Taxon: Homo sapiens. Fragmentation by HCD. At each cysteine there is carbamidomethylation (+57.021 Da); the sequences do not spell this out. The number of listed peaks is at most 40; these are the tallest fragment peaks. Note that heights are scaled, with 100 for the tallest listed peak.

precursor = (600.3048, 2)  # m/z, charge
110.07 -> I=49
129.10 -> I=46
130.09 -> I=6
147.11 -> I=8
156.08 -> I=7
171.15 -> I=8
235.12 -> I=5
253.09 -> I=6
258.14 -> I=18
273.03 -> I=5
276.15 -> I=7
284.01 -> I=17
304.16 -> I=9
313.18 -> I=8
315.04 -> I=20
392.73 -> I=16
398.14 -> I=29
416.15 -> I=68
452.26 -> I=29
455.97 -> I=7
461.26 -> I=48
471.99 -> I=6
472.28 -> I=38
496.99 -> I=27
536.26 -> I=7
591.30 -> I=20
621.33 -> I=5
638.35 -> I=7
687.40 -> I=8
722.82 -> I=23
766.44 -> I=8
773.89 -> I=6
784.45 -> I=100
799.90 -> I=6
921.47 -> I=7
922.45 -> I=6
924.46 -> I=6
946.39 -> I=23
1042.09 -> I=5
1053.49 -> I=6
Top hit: YDHPSKPVEK - 0.99
Calculated mass: 1198.5982 Da
Share of listed intensity explained: 73%
Organism: Homo sapiens
Observed mass: 1198.595 Da
Order not shown by the fragments: Y1-D2, S5-K6, P7-V8
Peak labels: 784.45 y7; 416.15 b3; 110.07 imm. H; 461.26 y8^2; 129.10 y1-H2O; 472.28 y4; 398.14 b3-H2O; 452.26 y8-H2O^2; 591.30 p-H2O^2; 258.14 y2-H2O; 392.73 y7^2; 766.44 y7-H2O; 147.11 y1; 313.18 internal-PSK; 687.40 y6; 638.35 internal-PSKPVE; 276.15 y2; 130.09 y1-NH3; 1053.49 b9; 253.09 internal-DH; 924.46 b8; 235.12 internal-HP